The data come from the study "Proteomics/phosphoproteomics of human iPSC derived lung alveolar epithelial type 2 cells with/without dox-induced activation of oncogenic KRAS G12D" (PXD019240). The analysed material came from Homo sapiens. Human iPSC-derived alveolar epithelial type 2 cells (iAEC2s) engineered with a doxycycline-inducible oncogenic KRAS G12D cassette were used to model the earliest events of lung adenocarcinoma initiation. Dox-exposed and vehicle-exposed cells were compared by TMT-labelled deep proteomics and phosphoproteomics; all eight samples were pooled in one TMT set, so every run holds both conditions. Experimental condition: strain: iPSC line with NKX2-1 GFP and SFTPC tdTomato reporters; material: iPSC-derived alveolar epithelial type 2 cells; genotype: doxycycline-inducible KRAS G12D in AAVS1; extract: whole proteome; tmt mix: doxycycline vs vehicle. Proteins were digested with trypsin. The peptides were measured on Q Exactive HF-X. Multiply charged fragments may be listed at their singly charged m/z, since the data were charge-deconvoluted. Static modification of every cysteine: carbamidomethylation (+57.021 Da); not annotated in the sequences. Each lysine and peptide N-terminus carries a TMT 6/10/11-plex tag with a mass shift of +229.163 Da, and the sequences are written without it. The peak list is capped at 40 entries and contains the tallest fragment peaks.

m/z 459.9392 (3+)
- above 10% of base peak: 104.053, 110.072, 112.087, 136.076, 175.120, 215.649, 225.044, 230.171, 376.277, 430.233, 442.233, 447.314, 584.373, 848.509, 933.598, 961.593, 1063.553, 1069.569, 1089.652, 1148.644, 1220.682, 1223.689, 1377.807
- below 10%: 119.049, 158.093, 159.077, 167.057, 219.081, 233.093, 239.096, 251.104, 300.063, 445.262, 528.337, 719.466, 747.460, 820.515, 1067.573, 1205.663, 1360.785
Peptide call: CKTLQNR, fairly high
Precursor error: -0.5 ppm; Explained intensity: 37%; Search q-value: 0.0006; Source protein: Signal transducer and activator of transcription 1-alpha/beta (STAT1, P42224); Taxon: Homo sapiens; Order taken from the database: C1-K2
Fragment ions:
175.120	y1
747.460	b2
848.509	b3
961.593	b4
1089.652	b5
158.093	y1-NH3
719.466	a2
820.515	a3
933.598	a4
1377.807	precursor
112.087	R-NH3 immonium
230.171	intact tag